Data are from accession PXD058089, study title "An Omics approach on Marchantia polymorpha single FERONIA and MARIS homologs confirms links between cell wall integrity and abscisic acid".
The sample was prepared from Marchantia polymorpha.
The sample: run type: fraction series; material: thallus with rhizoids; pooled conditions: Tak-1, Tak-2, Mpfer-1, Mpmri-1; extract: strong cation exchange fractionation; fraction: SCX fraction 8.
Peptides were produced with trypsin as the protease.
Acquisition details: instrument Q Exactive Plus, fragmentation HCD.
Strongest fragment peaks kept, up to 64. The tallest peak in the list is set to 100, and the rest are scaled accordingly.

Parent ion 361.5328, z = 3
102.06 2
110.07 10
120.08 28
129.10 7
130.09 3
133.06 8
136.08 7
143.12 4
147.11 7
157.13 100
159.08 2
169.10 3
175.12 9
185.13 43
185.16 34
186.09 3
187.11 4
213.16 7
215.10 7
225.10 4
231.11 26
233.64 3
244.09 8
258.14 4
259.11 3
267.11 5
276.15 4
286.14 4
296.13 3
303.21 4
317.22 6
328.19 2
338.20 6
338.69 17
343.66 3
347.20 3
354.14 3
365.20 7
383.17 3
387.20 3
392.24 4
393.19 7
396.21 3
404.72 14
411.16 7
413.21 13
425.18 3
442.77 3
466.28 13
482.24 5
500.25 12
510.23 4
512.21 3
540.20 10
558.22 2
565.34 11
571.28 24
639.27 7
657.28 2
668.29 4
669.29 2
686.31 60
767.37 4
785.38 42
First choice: LAIVDASHEK (very strong, 99%)
Elemental formula: C47H79N13O16
Precursor mass error: -0.2 ppm
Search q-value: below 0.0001
From protein: Flavodoxin-like domain-containing protein (AXG93_4461s1430, A0A176WRJ6)
Residues: 147-156
Fragment annotation: y_1 147.11 | y_2 276.15 | y_3 413.21 | y_4 500.25 | y_5 571.28 | y_5^2 286.14 | y_6 686.31 | y_6^2 343.66 | y_7 785.38 | y_7^2 393.19 | b_2 185.13 | y_1-H2O 129.10 | y_1-NH3 130.09 | y_2-H2O 258.14 | y_4-H2O 482.24 | y_6-H2O 668.29 | y_6-NH3 669.29 | y_7-H2O 767.37 | a_2 157.13 | AS internal 159.08 | IV-CO internal 185.16 | VD-CO internal 187.11 | IV internal 213.16 | VD internal 215.10 | SH internal 225.10 | HE internal 267.11 | ASH internal 296.13 | IVD internal 328.19 | SHE internal 354.14 | DASH internal 411.16 | ASHE internal 425.18 | Imm-E 102.06 | Imm-H 110.07